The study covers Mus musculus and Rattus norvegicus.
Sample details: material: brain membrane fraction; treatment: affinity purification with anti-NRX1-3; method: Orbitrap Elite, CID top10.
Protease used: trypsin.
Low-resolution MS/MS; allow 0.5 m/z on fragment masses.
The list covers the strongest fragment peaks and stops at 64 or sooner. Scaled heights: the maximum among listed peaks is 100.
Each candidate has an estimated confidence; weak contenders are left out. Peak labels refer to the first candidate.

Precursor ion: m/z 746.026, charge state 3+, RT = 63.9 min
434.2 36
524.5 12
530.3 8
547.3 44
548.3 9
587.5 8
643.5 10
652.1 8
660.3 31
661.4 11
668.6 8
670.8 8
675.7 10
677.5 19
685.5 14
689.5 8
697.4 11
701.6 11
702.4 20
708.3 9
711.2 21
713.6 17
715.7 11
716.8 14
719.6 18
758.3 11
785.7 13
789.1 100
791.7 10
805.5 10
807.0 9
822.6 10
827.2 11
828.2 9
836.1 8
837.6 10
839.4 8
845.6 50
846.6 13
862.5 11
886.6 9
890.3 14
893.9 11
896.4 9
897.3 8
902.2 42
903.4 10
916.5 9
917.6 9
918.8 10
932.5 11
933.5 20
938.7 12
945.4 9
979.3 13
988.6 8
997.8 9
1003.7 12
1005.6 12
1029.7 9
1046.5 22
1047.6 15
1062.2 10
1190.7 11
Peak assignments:
y4	434.2
y5 +I	547.3
y6 +I	660.3
y9 +SNA	932.5
y18 2+	938.7
b8	862.5
b9 +A	933.5
b10 +I	1046.5
b15 2+	789.1
b16 2+ +I	845.6
b17 2+ +I	902.2
y5 isotope	548.3
y6 isotope	661.4
b10 isotope	1047.6
Peptide matches: {"FNVGTDDIAIEESNAIIN[Deamidated]DGK": "moderate"}